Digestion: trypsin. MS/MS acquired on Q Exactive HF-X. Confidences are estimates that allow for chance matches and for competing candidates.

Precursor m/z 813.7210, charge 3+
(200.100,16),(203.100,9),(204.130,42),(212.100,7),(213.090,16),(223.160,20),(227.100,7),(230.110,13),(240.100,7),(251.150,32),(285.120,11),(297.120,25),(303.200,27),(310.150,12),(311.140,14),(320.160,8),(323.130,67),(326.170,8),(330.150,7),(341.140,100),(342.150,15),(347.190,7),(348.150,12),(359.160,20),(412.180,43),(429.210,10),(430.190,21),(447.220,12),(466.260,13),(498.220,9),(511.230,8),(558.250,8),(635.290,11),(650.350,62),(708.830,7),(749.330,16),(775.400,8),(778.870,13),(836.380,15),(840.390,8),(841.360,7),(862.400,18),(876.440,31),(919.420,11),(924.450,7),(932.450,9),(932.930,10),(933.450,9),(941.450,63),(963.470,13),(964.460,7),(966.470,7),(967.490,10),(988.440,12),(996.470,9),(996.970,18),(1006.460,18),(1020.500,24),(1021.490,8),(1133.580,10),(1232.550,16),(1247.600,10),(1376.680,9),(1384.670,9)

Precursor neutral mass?
In daltons, 2438.141, from (m/z − 1.00728) × 3.

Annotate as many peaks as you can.
ion	m/z
y3 +VGK	303.200
y4 +Y	466.260
y6 +PS	650.350
y8 +PE	876.440
y9 +S	963.470
y10 +G	1020.500
y11 +L	1133.580
y13 +HN	1384.670
y15^2+ +GD	778.870
y16^2+ +D	836.380
y18^2+ +PL	941.450
b3 +ETQ	359.160
b4 +A	430.190
b5 +Q	558.250
y18-18^2+	932.450
y18-17^2+	932.930
y19-18^2+	996.470
y19-17^2+	996.970
b2-18	213.090
b3-18	341.140
b4-18	412.180
a2	203.100
internal-QA	200.100
internal-PE	227.100
internal-YVG	320.160
internal-PLD	326.170
internal-TQAQ	429.210
internal-PSYV	447.220
internal-PLDGD	498.220

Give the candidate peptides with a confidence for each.
ETQAQPLDGDHNLGSPEPSYVGK (high)

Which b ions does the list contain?
b3, b4 and b5.

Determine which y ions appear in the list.
y3, y4, y6, y8, y9, y10, y11, y13, y15, y16 and y18.